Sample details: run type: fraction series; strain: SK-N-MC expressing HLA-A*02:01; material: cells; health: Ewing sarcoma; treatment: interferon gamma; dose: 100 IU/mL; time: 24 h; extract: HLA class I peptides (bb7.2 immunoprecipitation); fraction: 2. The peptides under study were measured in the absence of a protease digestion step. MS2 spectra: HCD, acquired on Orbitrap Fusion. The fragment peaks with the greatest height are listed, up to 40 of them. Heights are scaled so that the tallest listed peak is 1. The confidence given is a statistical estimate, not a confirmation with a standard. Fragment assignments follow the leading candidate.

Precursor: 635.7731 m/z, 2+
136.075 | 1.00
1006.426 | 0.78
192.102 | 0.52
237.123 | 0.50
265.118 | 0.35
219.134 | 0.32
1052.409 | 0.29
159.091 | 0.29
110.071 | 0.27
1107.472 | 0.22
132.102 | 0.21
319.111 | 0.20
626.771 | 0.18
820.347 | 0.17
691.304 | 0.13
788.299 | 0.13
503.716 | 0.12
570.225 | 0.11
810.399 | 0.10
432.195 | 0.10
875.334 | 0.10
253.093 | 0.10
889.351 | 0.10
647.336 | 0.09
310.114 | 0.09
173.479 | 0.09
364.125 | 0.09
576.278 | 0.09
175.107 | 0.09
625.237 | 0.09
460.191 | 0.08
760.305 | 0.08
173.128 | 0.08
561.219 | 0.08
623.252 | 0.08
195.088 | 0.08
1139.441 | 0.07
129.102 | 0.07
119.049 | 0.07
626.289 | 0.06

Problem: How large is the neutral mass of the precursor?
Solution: The value is 1269.532 Da, the product of (m/z − 1.00728) and 2.

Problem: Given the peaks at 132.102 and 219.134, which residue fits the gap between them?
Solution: The gap is 87.032, which matches serine (S), residue mass 87.032.

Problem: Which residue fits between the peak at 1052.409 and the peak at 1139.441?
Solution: Here the gap is 87.032, a match for serine (S) with its residue mass of 87.032.

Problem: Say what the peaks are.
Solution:
| m/z | ion |
|---|---|
| 132.10 | y1 +L |
| 219.13 | y2 +S |
| 576.28 | y5 +HGY |
| 691.30 | y6 +D |
| 820.35 | y7 +E |
| 1006.43 | y8 +W |
| 503.72 | y8(2+) |
| 1107.47 | y9 +T |
| 265.12 | b2 +YT |
| 889.35 | b7 |
| 1052.41 | b8 +Y |
| 1139.44 | b9 +S |
| 570.23 | b9(2+) |
| 561.22 | b9-18(2+) |
| 237.12 | a2 |
| 626.77 | prec-18(2+) |
| 195.09 | internal HG |
| 253.09 | internal DH |
| 310.11 | internal DHG |
| 110.07 | H immonium |
| 136.08 | Y immonium |
| 159.09 | W immonium |

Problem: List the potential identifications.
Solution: YTWEDHGYSL (prob. 99%)

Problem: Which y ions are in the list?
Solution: y1, y2, y5, y6, y7, y8 and y9.

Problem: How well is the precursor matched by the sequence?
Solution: The calculated m/z is 635.7724, so the error is +1.1 ppm.

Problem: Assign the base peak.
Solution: The peak at m/z 136.075 is Y immonium: the immonium ion of tyrosine.

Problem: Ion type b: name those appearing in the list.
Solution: b2, b7, b8 and b9.